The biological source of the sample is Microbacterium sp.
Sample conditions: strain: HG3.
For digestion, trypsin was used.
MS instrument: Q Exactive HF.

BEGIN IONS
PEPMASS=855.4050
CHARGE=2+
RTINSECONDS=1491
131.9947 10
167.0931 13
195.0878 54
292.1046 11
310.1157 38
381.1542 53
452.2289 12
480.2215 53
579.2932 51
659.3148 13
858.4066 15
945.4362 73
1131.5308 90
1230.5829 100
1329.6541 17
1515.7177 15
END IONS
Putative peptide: GHDAVVWSAGAGGGSPER (confidence 0.90)
Calculated monoisotopic mass: 1708.7917 Da
Matched intensity: 98%
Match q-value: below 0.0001
Neutral mass: 1708.795 Da
Matched peaks: 167.0931 (a2); 195.0878 (b2); 292.1046 (b3-18); 310.1157 (b3); 381.1542 (b4); 452.2289 (a5); 480.2215 (b5); 579.2932 (b6); 659.3148 (y7); 858.4066 (y10); 945.4362 (y11); 1131.5308 (y12); 1230.5829 (y13); 1329.6541 (y14); 1515.7177 (y16)